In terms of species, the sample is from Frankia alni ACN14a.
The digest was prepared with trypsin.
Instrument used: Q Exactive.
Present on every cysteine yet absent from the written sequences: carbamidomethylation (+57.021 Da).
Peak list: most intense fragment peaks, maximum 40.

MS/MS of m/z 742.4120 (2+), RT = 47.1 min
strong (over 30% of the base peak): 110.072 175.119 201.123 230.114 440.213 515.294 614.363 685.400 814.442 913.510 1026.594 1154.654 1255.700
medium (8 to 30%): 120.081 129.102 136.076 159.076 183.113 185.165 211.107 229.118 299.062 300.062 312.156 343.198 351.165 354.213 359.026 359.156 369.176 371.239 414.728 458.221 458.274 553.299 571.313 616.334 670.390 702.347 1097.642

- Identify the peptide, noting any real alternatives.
  EVTGALVEAVGSPVR
Conf.: 99%

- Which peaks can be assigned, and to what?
  159.076: internal TG; 175.119: y1; 201.123: a2; 211.107: b2-H2O; 229.118: b2; 230.114: internal TGA; 312.156: b3-H2O; 343.198: y7²⁺; 354.213: y3-NH3; 369.176: b4-H2O; 371.239: y3; 440.213: b5-H2O; 458.221: b5; 458.274: y4; 515.294: y5; 553.299: b6-H2O; 571.313: b6; 614.363: y6; 685.400: y7; 814.442: y8; 913.510: y9; 1026.594: y10; 1097.642: y11; 1154.654: y12; 1255.700: y13

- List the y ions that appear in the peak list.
  y1, y3, y4, y5, y6, y7, y8, y9, y10, y11, y12 and y13.